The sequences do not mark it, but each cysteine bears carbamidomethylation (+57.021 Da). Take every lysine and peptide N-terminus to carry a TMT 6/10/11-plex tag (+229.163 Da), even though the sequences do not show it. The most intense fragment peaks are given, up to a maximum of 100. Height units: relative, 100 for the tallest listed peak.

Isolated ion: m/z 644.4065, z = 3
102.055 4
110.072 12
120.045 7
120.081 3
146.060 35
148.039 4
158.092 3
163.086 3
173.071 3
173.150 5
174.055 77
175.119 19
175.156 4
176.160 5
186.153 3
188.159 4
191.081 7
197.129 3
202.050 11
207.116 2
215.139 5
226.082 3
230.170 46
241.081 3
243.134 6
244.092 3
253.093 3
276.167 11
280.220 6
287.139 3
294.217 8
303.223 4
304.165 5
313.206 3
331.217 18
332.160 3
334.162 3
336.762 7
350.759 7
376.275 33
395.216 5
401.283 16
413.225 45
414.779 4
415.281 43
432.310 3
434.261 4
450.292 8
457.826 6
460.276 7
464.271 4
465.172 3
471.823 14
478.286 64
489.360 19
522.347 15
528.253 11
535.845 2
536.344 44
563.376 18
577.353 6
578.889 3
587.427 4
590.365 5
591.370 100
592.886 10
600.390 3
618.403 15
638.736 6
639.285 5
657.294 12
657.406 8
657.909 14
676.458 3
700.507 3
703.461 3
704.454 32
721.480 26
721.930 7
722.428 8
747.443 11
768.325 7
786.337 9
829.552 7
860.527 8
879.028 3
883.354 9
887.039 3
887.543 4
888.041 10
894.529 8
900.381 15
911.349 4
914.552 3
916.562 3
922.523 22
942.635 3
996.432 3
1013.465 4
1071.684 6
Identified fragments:
y1+ +K 376.275
y2+ +L 489.360
y3+ +E 618.403
y4+ +E 747.443
y5+ +L 860.527
b1+ +K 587.427
b1++ 294.217
b2+ +L 700.507
b2++ 350.759
b3+ +E 829.552
b3++ 415.281
b4+ +L 942.635
b4++ 471.823
b5+ +E 1071.684
b5++ 536.344
b6++ +L 592.886
b7++ +E 657.406
b8++ +E 721.930
y3-H2O+ 600.390
immonium E 102.055
intact tag 230.170
b8++ 13C 722.428
Peptide: KLELELEELK
Reliability: 99%
PTMs: only the fixed ones
Chemical formula: C80[13C]12H158N15[15N]3O25
Theoretical neutral mass: 1930.1959 Da
Mass error: +0.9 ppm
Intensity explained: 27%
Source protein: Myosin-14 (Myh14, Q6URW6)
Protein's organism: Mus musculus
Observed mass: 1930.198 Da
Residues the ladder does not order: none

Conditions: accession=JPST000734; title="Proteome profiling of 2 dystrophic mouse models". The sample was taken from Mus musculus. Experimental condition: strain: C57BL/6 background; material: tibialis anterior muscle; health: mixed: healthy and Duchenne muscular dystrophy models; multiplexed genotypes: wild type, mdx, mdx52 (3 mice each); fraction: IEF fraction 57. Digest: trypsin. MS/MS on Q Exactive, fragmentation by HCD.